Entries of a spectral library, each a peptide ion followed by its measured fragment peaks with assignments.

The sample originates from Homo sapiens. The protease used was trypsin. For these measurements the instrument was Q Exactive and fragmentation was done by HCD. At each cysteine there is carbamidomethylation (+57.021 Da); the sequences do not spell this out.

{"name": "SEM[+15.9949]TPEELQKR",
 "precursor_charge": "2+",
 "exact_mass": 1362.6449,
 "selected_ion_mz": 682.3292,
 "Mz": [185.092, 189.087, 197.129, 203.085, 204.069, 204.087, 217.082, 221.095, 226.081, 226.157, 231.080, 235.119, 243.109, 244.165, 249.090, 272.123, 276.170, 277.083, 300.119, 303.214, 304.161, 355.069, 359.028, 359.202, 364.118, 365.700, 401.164, 406.129, 420.144, 421.137, 429.088, 431.272, 437.169, 447.157, 450.253, 465.168, 491.769, 492.763, 500.774, 523.761, 524.777, 533.288, 542.294, 544.356, 565.288, 574.293, 582.306, 593.284, 601.308, 628.322, 629.815, 630.803, 632.318, 632.812, 641.321, 641.827, 646.312, 649.330, 650.332, 651.827, 655.318, 655.810, 659.875, 661.346, 664.315, 672.324, 672.858, 673.314, 673.825, 674.843, 680.350, 684.826, 705.344, 706.381, 769.327, 802.442, 821.091, 882.473, 899.496, 905.397, 907.444, 956.529, 960.564, 961.552, 963.476, 1000.543, 1002.561, 1010.451, 1017.408, 1020.510, 1030.955, 1046.519, 1072.503, 1083.574, 1084.593, 1089.519, 1107.467, 1124.523, 1129.549, 1147.570],
 "relInt": [12, 53, 11, 14, 28, 32, 83, 49, 13, 10, 18, 17, 12, 31, 87, 15, 16, 10, 34, 32, 15, 31, 57, 29, 153, 30, 42, 36, 16, 13, 45, 40, 11, 35, 140, 79, 30, 12, 46, 10, 17, 32, 76, 78, 115, 135, 31, 12, 11, 13, 12, 13, 33, 15, 59, 66, 15, 19, 411, 32, 14, 30, 50, 114, 18, 14, 31, 189, 158, 63, 18, 61, 45, 16, 40, 55, 11, 17, 1000, 12, 13, 13, 15, 13, 10, 249, 62, 10, 12, 15, 12, 17, 28, 48, 14, 31, 12, 13, 11, 49],
 "ann": ["", "a2", "", "", "", "", "b2", "M[+15.9949]T-CO internal", "", "", "M[+15.9949]T-H2O internal", "", "", "", "M[+15.9949]T internal", "", "", "EM[+15.9949] internal", "b3-CH4SO", "y2", "", "", "", "", "b3", "", "b4-CH4SO", "", "", "", "", "y3", "a4", "b4-H2O", "y7^2", "b4", "y8-H2O^2", "", "y8^2", "", "", "", "y9-CH4SO^2", "y4", "y9-H2O^2", "y9^2", "", "", "", "", "", "", "", "", "", "", "", "", "precursor-CH4SO^2", "", "", "", "", "", "", "", "", "", "", "", "", "", "", "", "", "y6", "", "y7-NH3", "y7", "", "", "", "", "", "", "y8", "", "", "", "", "", "", "", "y9-CH4SO", "", "", "", "", "", "y9"]}
Estimated probability: 99%

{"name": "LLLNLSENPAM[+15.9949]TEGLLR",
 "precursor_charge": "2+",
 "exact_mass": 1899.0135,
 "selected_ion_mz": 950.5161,
 "Mz": [183.113, 186.394, 199.181, 200.139, 201.124, 210.097, 212.103, 213.086, 215.139, 216.097, 226.119, 227.176, 228.134, 229.119, 239.115, 240.099, 258.110, 288.203, 296.198, 304.163, 323.134, 340.261, 341.219, 343.163, 346.177, 357.178, 409.283, 426.309, 437.277, 454.304, 458.309, 466.276, 502.268, 514.216, 522.367, 539.398, 557.292, 559.285, 562.784, 567.387, 587.352, 608.315, 612.326, 637.399, 653.351, 671.334, 688.396, 703.396, 732.307, 765.463, 803.394, 816.406, 828.424, 831.480, 833.327, 834.389, 835.450, 836.443, 844.476, 863.460, 880.478, 897.505, 906.462, 917.437, 932.440, 939.539, 939.962, 940.510, 940.971, 1003.525, 1017.044, 1053.570, 1067.512, 1117.570, 1182.602, 1228.580, 1246.618, 1249.607, 1269.653, 1270.641, 1333.646, 1335.646, 1336.666, 1440.677, 1441.688, 1446.717, 1447.698, 1560.770],
 "relInt": [43, 24, 261, 64, 34, 28, 33, 32, 45, 28, 36, 438, 244, 39, 40, 42, 34, 168, 29, 36, 37, 83, 365, 51, 42, 32, 145, 67, 75, 280, 189, 41, 45, 47, 172, 56, 46, 53, 40, 135, 56, 42, 39, 52, 57, 41, 200, 50, 71, 44, 50, 50, 50, 53, 48, 63, 132, 70, 49, 47, 63, 60, 150, 51, 61, 267, 72, 243, 73, 1000, 55, 154, 64, 380, 189, 139, 350, 75, 365, 258, 711, 289, 56, 72, 142, 202, 75, 198],
 "ann": ["LS-H2O internal", "", "a2", "LN-CO internal", "LS internal", "", "NP internal", "", "", "", "", "b2", "LN internal", "", "", "", "", "y2", "", "", "", "b3", "LLN internal", "", "", "", "", "a4", "b4-NH3", "b4", "y4", "", "y9^2", "", "", "", "", "y10^2", "", "b5", "y5", "", "", "b6-NH3", "", "", "y6", "", "", "", "", "", "y15-H2O^2", "", "", "", "", "", "", "", "b8-NH3", "b8", "y8", "", "", "", "", "", "", "y9", "", "y10-CH4SO", "", "y10", "", "", "y11", "", "y12-CH4SO", "", "y12", "", "", "", "", "y13", "", "y14"]}
Estimated probability: 99%

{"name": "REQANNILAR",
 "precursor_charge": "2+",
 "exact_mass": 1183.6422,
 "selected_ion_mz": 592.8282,
 "Mz": [185.092, 185.128, 186.123, 197.129, 201.123, 213.087, 216.098, 226.118, 229.131, 237.123, 240.134, 249.091, 258.146, 259.075, 265.119, 269.125, 277.085, 286.150, 296.106, 308.169, 319.105, 326.173, 342.215, 355.070, 357.171, 358.142, 380.704, 390.169, 406.207, 458.236, 483.735, 484.230, 490.771, 513.774, 517.231, 518.241, 522.236, 534.263, 535.287, 553.305, 559.771, 560.323, 561.806, 563.302, 563.811, 570.648, 575.805, 583.338, 583.823, 584.317, 586.288, 587.284, 590.834, 600.328, 644.318, 645.303, 651.271, 659.292, 659.396, 662.323, 664.332, 673.372, 675.313, 676.306, 686.350, 696.304, 699.380, 711.367, 713.330, 722.332, 728.390, 746.363, 750.347, 755.368, 771.448, 774.360, 775.372, 787.436, 788.406, 792.393, 795.422, 798.401, 825.378, 826.406, 827.423, 841.483, 859.410, 899.500, 905.479, 916.480, 918.422, 939.499, 966.463, 971.591, 982.533, 1010.546, 1011.537, 1028.553, 1039.536, 1125.614],
 "relInt": [55, 146, 37, 42, 40, 95, 45, 86, 52, 361, 37, 117, 40, 93, 43, 46, 156, 53, 104, 109, 38, 113, 42, 151, 56, 465, 124, 173, 225, 54, 94, 41, 150, 39, 39, 37, 95, 314, 54, 45, 122, 47, 53, 40, 37, 50, 39, 63, 138, 1000, 44, 104, 45, 38, 40, 59, 286, 38, 104, 191, 132, 245, 98, 44, 211, 39, 86, 105, 222, 43, 122, 140, 294, 37, 38, 42, 129, 43, 48, 260, 49, 104, 225, 227, 88, 99, 43, 153, 225, 117, 298, 159, 118, 94, 53, 294, 151, 180, 41, 47],
 "ann": ["", "", "", "", "", "", "", "", "y2-NH3", "", "", "", "", "", "", "b2-NH3", "", "b2", "", "", "", "", "y3-NH3", "", "b6^2", "", "", "", "", "", "", "", "", "", "", "", "", "", "", "", "", "", "", "", "", "", "", "", "precursor-H2O^2", "precursor-NH3^2", "", "", "", "", "", "", "", "", "", "", "", "", "", "", "", "b6-NH3", "", "", "b6", "", "", "", "", "", "y7", "", "", "", "", "", "", "", "", "b7", "", "", "", "y8", "", "", "", "b8", "", "", "", "b9", "y9-NH3", "y9", "", ""]}
Estimated probability: 99%